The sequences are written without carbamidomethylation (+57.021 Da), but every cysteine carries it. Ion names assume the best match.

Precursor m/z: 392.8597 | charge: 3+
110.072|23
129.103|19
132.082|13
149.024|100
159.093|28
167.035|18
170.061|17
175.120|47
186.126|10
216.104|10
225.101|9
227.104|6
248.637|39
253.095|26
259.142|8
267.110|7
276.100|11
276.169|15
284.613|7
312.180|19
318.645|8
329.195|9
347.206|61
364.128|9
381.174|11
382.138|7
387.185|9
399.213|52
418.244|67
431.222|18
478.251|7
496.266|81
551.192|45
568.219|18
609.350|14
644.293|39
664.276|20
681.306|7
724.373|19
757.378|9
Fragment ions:
175.120: y1 +R
312.180: y2 +H
399.213: y3 +S
496.266: y4 +P
248.637: y4(2+)
609.350: y5 +L
724.373: y6 +D
431.222: y7(2+) +H
568.219: b4
284.613: b4(2+)
681.306: b5 +L
478.251: y4-18
387.185: parent-17(3+)
225.101: internal-SH
253.095: internal-HD
267.110: internal-EH
364.128: internal-EHD-18
382.138: internal-EHD
110.072: imm H
159.093: imm W
Sequences that fit: {"WEHDLPSHR": "99%"}
Modified residues: none; Molecular formula: C52H73N17O15; Calculated mass: 1175.5472 Da; Bond coverage: 7 of 8; Protein match: Interferon-inducible GTPase 5 (IRGC, Q6NXR0); Position in protein: 232-240; Species: Homo sapiens

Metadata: Species: Homo sapiens. Fragmentation: HCD.